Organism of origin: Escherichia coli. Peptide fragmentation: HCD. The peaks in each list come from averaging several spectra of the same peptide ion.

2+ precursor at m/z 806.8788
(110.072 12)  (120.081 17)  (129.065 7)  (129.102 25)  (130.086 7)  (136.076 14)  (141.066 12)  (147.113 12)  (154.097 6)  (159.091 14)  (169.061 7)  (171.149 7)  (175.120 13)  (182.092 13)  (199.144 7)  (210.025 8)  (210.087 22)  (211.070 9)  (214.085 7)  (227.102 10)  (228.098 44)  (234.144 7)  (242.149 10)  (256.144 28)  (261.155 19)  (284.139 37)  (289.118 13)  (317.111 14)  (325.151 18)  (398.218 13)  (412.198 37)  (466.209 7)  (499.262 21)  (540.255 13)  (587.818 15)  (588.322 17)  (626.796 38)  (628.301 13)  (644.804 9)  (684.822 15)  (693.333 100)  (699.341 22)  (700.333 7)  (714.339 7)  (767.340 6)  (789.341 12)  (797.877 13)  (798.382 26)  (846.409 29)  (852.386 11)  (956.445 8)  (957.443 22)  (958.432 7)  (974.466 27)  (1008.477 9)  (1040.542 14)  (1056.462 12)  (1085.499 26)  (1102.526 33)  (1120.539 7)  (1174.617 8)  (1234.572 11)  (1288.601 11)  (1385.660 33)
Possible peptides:
#1 (ac)-ANPWQQFAETHNK [99%]
Modifications: acetylation on the N-terminus | Formula: C72H101N21O22 | Calculated monoisotopic mass: 1611.7430 Da | Intensity explained: 67% | Order not fixed by the main ion series: A1-N2
What each peak is: 110.07 immonium H, 120.08 immonium F, 129.10 y1-H2O, 130.09 y1-NH3, 147.11 y1, 159.09 immonium W, 210.09 b2-H2O, 211.07 b2-NH3, 228.10 b2, 256.14 int. PW-CO, 261.16 y2, 284.14 int. PW, 325.15 b3, 398.22 y3, 412.20 int. PWQ, 499.26 y4, 540.26 int. PWQQ, 628.30 y5, 644.80 y10++, 684.82 y11-NH3++, 693.33 y11++, 699.34 y6, 700.33 y6 isotope, 767.34 b6, 797.88 precursor-H2O++, 846.41 y7, 957.44 y8-NH3, 958.43 y8-NH3 isotope, 974.47 y8, 1085.50 y9-NH3, 1102.53 y9, 1288.60 y10, 1385.66 y11